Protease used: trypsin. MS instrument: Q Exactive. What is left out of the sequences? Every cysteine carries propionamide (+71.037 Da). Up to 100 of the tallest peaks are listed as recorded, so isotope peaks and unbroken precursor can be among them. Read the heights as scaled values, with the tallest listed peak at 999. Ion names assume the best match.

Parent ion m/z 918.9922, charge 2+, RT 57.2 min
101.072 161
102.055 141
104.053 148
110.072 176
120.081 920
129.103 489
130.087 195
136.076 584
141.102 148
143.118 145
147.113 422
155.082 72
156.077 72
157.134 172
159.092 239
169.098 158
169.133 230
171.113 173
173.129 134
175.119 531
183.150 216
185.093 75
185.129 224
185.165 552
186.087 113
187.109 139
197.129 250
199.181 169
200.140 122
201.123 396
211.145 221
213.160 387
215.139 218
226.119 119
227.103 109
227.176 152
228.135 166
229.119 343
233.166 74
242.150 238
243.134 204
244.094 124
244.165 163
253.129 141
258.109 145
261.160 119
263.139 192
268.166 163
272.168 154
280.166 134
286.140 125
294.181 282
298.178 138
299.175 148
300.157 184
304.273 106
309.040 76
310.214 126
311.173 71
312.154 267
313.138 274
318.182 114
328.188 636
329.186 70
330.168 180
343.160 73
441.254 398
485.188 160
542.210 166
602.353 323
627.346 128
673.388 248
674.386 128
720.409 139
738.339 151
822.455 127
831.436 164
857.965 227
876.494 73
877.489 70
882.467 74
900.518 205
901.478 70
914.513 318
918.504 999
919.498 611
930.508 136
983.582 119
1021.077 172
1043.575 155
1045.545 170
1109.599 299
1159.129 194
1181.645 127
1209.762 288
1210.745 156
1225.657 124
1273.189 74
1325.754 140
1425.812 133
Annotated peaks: y1 147.113, y6 602.353, y7 673.388, b2 243.134, y1-H2O 129.103, y1-NH3 130.087, a1 102.055, a2 215.139, Imm-F 120.081, y7 M+1 674.386
Best match: EIAGDGLTFFIAPASISK 0.90
Chemical formula: C85H133N19O26; Calculated mass: 1835.9669 Da; Error: +1.6 ppm; Explained intensity: 16%; Bonds covered: 4 of 17; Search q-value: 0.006; From protein: Legume lectin domain-containing protein (PIB30_005974, A0ABU6T3Y8)